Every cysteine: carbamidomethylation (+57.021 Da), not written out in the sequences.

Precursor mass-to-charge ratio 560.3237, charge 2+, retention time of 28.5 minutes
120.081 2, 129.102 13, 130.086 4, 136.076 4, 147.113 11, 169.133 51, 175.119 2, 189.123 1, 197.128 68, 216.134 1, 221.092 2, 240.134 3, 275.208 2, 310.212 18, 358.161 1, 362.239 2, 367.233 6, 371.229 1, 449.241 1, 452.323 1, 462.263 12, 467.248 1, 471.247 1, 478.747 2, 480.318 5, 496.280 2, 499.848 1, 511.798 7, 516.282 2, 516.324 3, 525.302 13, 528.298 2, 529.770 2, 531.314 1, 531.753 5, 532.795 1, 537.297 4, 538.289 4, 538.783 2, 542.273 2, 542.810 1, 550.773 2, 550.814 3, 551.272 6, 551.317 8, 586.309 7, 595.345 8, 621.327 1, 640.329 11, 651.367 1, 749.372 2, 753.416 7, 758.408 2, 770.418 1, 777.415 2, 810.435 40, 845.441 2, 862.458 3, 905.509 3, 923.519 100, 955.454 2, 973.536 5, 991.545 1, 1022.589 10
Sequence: PVLGIDYSKK, very strong, 99%
Modified residues: none
Theoretical neutral mass: 1118.6336 Da
Matched intensity: 84%
Backbone bonds with an ion: 9 of 9
Precursor neutral mass: 1118.633 Da
Residues whose order the peaks leave open: none
Annotated peaks: y8 at 923.519; b2 at 197.128; a2 at 169.133; y7 at 810.435; b3 at 310.212; y1-18 at 129.102; y4 at 525.302; y8^2 at 462.263; y1 at 147.113; y5 at 640.329; y9 at 1022.589; b6 at 595.345; precursor-18^2 at 551.317; y9^2 at 511.798; y6 at 753.416; b4 at 367.233; b5 at 480.318; b9 at 973.536; imm. Y at 136.076; y1-17 at 130.086; y8-18 at 905.509; y3 at 362.239; y2 at 275.208; b7 at 758.408; b8 at 845.441; int. SK at 216.134; a5 at 452.323

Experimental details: Conditions of this sample: run type: standard. Method used for fragmentation: HCD. Origin: chemical peptide synthesis.